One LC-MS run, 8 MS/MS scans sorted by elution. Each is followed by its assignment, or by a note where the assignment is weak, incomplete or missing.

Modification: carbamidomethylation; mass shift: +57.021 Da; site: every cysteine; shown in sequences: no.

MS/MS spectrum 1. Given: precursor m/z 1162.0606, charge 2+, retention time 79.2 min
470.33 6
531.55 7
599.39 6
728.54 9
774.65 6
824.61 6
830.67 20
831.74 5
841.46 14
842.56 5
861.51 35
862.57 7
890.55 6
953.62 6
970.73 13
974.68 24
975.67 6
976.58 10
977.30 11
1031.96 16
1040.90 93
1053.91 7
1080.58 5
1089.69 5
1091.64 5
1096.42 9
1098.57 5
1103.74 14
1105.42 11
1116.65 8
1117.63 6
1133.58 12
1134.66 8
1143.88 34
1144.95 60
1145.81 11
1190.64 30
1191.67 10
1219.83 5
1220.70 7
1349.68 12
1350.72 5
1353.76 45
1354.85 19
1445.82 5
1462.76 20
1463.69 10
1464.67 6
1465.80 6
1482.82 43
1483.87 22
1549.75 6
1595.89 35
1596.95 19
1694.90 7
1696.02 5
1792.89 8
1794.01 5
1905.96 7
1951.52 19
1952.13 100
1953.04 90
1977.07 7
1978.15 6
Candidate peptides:
  NEKPCVIEYSEISNELAEAK (secure)
Fragment matches: y5 531.55 | b6 728.54 | y7 774.65 | b7-NH3 824.61 | b7 841.46 | b7 iso1 842.56 | y8 861.51 | y8 iso1 862.57 | b8-NH3 953.62 | b8 970.73 | y9 974.68 | y9 iso1 975.67 | y17^2 976.58 | y18^2 1040.90 | y19-H2O^2 1096.42 | y10 1103.74 | y19^2 1105.42 | b9-NH3 1116.65 | b9-NH3 iso1 1117.63 | b9 1133.58 | b9 iso1 1134.66 | y11 1190.64 | y11 iso1 1191.67 | b10 1220.70 | b11 1349.68 | b11 iso1 1350.72 | y12 1353.76 | y12 iso1 1354.85 | b12-NH3 1445.82 | b12 1462.76 | b12 iso1 1463.69 | y13 1482.82 | y13 iso1 1483.87 | b13 1549.75 | y14 1595.89 | y14 iso1 1596.95 | y15 1694.90 | y15 iso1 1696.02 | b15 1792.89 | b15 iso1 1794.01 | b16 1905.96 | y17 1952.13 | y17 iso1 1953.04 | b17 1977.07 | b17 iso1 1978.15

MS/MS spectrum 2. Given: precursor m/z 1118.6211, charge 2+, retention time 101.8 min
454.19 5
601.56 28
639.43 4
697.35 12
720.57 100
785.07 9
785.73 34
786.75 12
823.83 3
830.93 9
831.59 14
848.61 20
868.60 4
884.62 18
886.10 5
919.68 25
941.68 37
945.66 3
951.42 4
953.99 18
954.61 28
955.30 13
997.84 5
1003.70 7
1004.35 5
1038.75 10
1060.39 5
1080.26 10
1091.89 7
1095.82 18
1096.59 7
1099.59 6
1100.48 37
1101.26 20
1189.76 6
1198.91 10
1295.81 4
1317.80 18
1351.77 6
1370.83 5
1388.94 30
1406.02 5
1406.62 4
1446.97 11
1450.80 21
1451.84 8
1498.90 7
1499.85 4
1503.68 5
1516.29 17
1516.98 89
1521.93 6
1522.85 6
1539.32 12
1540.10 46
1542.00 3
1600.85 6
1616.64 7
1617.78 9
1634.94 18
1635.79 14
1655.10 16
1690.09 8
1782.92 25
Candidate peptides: not identified

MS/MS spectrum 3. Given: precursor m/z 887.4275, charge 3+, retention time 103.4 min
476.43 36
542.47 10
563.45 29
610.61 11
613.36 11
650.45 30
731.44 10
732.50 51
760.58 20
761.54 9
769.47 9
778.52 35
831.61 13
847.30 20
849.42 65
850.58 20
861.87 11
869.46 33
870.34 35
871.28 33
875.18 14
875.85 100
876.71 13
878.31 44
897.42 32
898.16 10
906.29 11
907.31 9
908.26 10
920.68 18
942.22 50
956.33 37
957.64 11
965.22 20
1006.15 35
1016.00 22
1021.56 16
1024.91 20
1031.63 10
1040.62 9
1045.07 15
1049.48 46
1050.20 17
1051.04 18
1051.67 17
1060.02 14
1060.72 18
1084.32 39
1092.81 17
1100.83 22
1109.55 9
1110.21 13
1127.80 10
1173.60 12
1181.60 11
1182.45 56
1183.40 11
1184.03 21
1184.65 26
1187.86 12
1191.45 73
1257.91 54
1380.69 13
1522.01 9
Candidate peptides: unidentified

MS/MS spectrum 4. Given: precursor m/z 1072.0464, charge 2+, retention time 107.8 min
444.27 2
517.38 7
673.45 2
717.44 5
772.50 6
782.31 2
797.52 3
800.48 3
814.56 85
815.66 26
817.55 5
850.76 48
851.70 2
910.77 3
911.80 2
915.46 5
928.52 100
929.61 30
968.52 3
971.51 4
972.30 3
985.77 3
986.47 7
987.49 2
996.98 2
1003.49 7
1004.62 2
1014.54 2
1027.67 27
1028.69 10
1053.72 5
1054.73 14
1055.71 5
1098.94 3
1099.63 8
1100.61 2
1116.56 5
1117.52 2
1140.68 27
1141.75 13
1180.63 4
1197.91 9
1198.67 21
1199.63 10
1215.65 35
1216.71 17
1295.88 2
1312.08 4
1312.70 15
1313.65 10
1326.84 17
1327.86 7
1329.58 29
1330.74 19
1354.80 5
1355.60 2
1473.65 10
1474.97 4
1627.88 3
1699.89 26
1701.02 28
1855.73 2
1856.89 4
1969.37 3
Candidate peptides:
  SNLEPEFWLVNPSLNDLR (secure)
Fragment matches: b4 444.27 | y4 517.38 | y6 717.44 | y7-NH3 797.52 | b7-NH3 800.48 | y7 814.56 | y7 iso1 815.66 | b7 817.55 | y14^2 850.76 | y8 928.52 | y8 iso1 929.61 | y16^2 971.51 | b8-NH3 986.47 | b8-NH3 iso1 987.49 | b8 1003.49 | b8 iso1 1004.62 | y9 1027.67 | y9 iso1 1028.69 | b9-NH3 1099.63 | b9-NH3 iso1 1100.61 | b9 1116.56 | b9 iso1 1117.52 | y10 1140.68 | y10 iso1 1141.75 | b10-NH3 1198.67 | b10-NH3 iso1 1199.63 | b10 1215.65 | b10 iso1 1216.71 | b11-NH3 1312.70 | b11-NH3 iso1 1313.65 | y11 1326.84 | y11 iso1 1327.86 | b11 1329.58 | b11 iso1 1330.74 | y12 1473.65 | y14 1699.89 | y14 iso1 1701.02 | b16 1855.73

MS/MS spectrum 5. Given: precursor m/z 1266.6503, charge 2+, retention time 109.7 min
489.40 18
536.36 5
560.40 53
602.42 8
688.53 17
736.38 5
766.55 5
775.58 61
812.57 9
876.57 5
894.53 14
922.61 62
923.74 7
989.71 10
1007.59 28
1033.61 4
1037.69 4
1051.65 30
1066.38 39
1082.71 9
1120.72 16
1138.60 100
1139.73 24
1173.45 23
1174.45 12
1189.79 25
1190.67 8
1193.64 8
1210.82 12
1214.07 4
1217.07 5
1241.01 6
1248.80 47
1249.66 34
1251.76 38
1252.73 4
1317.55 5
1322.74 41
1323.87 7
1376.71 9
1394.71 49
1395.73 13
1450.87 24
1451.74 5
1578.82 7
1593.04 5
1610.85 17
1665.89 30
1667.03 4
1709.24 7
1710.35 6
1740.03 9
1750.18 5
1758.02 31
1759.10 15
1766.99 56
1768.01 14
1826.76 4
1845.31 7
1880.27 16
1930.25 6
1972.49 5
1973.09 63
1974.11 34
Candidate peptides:
  VPETLLITSQQALSEFSQAANER (secure)
Fragment matches: y4 489.40 | y5 560.40 | y6 688.53 | b7 766.55 | y7 775.58 | y8 922.61 | y8 iso1 923.74 | y9-H2O 1033.61 | y9 1051.65 | b10 1082.71 | y10-H2O 1120.72 | y10 1138.60 | y10 iso1 1139.73 | b11 1210.82 | y11 1251.76 | y11 iso1 1252.73 | y12 1322.74 | y12 iso1 1323.87 | y13 1450.87 | y13 iso1 1451.74 | y14 1578.82 | b15-H2O 1593.04 | b15 1610.85 | y15 1665.89 | y15 iso1 1667.03 | b16-H2O 1740.03 | b16 1758.02 | b16 iso1 1759.10 | y16 1766.99 | y16 iso1 1768.01 | b18 1973.09 | b18 iso1 1974.11

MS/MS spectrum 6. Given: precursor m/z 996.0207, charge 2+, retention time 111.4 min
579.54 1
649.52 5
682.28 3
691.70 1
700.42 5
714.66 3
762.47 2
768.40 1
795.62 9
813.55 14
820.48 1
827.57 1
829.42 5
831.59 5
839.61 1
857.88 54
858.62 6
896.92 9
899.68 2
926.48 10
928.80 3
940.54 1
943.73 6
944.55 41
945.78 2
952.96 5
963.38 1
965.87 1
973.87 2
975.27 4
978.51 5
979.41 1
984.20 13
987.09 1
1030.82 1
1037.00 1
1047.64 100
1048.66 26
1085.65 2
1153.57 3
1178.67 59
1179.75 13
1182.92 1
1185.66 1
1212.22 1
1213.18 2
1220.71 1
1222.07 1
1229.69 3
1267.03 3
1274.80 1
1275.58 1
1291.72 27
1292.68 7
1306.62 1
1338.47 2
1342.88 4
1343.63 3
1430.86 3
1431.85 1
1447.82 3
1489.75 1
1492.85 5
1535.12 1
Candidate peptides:
  LLDDSGVIMPGMIFQNLK (probable)
Fragment matches: y5 649.52 | b7-H2O 682.28 | b7 700.42 | b8-H2O 795.62 | b8 813.55 | b9-H2O 926.48 | b9 944.55 | y9 1047.64 | y9 iso1 1048.66 | y10 1178.67 | y10 iso1 1179.75 | b12 1229.69 | y11 1291.72 | y11 iso1 1292.68 | b13 1342.88 | y13-NH3 1430.86 | y13-NH3 iso1 1431.85 | y13 1447.82

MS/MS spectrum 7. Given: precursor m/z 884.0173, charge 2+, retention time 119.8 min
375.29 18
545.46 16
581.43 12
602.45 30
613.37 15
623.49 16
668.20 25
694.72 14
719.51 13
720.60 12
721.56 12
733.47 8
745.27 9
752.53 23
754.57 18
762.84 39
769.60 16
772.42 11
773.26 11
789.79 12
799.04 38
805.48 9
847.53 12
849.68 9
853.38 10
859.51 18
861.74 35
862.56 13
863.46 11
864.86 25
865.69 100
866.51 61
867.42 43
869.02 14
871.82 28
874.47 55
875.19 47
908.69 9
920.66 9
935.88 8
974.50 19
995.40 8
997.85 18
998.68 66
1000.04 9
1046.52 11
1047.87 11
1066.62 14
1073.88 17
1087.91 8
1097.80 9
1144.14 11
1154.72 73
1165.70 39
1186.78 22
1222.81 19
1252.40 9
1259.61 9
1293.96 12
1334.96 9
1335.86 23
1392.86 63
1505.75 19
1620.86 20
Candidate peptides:
  GIPVTLIVDSAVGAVIDK (secure)
Fragment matches: y3 375.29 | y5 545.46 | b6 581.43 | y6 602.45 | b7 694.72 | y8-H2O 754.57 | y8 772.42 | y16^2 799.04 | y9 859.51 | p-H2O^2 875.19 | b9 908.69 | y10 974.50 | b11 1066.62 | b12 1165.70 | y12 1186.78 | b13 1222.81 | b14 1293.96 | b15 1392.86 | b16 1505.75 | b17 1620.86

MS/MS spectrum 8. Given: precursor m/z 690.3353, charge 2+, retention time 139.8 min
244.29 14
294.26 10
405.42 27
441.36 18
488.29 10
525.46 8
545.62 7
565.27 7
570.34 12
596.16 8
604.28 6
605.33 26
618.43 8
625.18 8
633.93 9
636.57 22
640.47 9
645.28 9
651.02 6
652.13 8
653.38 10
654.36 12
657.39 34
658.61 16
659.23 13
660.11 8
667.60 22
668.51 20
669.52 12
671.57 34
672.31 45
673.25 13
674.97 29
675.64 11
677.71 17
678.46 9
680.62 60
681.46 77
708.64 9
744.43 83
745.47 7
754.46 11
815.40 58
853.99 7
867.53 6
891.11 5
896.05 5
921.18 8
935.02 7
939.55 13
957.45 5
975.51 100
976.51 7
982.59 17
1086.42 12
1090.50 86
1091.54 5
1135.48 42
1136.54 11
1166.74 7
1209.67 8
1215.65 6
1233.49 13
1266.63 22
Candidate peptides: unknown

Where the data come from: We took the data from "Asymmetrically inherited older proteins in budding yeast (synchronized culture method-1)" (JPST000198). Sample organism: Saccharomyces cerevisiae. Sample conditions: material: mother cells; treatment: alpha-factor synchronization; time: one cell cycle after G1 release; fraction: fraction 3. The protein sample was treated with trypsin for digestion. The peptides were measured on LTQ Orbitrap. Fragment masses are of low resolution, good to about 0.5 m/z.